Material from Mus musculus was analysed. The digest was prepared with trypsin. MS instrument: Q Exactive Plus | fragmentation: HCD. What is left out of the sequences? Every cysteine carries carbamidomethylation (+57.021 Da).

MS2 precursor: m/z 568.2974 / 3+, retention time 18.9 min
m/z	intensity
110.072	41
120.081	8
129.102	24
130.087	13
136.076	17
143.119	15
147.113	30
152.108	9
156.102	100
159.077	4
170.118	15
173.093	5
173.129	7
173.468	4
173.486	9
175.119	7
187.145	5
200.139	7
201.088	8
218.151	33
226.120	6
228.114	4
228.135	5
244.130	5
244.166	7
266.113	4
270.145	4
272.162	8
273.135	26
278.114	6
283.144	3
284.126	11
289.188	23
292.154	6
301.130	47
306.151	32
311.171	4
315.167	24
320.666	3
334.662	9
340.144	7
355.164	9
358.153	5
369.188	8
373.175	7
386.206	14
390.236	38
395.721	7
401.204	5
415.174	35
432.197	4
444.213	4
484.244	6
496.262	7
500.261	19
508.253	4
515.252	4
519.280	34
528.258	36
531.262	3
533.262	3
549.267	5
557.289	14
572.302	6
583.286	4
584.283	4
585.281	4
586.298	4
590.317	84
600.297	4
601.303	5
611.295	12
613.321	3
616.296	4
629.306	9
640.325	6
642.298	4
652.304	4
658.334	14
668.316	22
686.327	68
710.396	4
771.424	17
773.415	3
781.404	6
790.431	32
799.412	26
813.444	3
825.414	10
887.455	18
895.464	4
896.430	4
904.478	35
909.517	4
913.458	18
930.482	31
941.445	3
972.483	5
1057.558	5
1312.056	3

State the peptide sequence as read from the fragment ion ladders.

Precursor m/z 568.2974 at 3+ works out to 1701.870 Da neutral mass.

y ladder, starting at 19.018 for water plus a proton, read from the C-terminus:
y1 147.113: +128.095 = K
y2 218.151: +71.038 = A
y3 289.188: +71.037 = A
y4 390.236: +101.048 = T
y5 519.280: +129.044 = E
y6 590.317: +71.037 = A
y? 790.431: +200.114 = a gap that could be L/I + S, or T + V
y? 904.478: +114.047 = N
The whole peptide (MH+) lies 798.40 above the last y ion, matching residues left unassigned

b ladder from the N-terminus, baseline proton = 1.007:
b2 301.130: +300.123 = a gap that could be H + Y, or N + W
b3 358.153: +57.023 = G
b4 415.174: +57.021 = G
b5 528.258: +113.084 = L/I
b6 629.306: +101.048 = T
b7 686.327: +57.021 = G
b8 799.412: +113.085 = L/I
b9 913.458: +114.046 = N

Together the steps give [300.123]GGLTGLN[200.114]AETAAK, with each open stretch written as its mass. Leu and Ile weigh the same, so both are written L.

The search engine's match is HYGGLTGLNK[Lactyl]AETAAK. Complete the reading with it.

- HY: calculated 300.122, observed 300.123
- K[Lactyl]: calculated 200.116, observed 200.114
Whole peptide: calculated 1701.869 Da, measured 1701.870.

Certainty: 0.90
Fragment assignments:
147.113	y1
218.151	y2
289.188	y3
390.236	y4
519.280	y5
590.317	y6
790.431	y7
395.721	y7++
904.478	y8
301.130	b2
358.153	b3
415.174	b4
528.258	b5
629.306	b6
686.327	b7
799.412	b8
913.458	b9
557.289	b10++
129.102	y1-H2O
130.087	y1-NH3
200.139	y2-H2O
272.162	y3-NH3
572.302	y6-H2O
887.455	y8-NH3
1057.558	y10-NH3
340.144	b3-H2O
611.295	b6-H2O
306.151	b6-H2O++
668.316	b7-H2O
334.662	b7-H2O++
781.404	b8-H2O
896.430	b9-NH3
273.135	a2
500.261	a5
658.334	a7
159.077	int(TG)
173.093	int(TA)
201.088	int(AE)
226.120	int(TAA-H2O)
228.135	int(LN)
244.130	int(TAA)
278.114	int(YGG)
315.167	int(NK[Lactyl])
373.175	int(AETA)
386.206	int(NK[Lactyl]A)
401.204	int(K[Lactyl]AE)
110.072	imm(H)
136.076	imm(Y)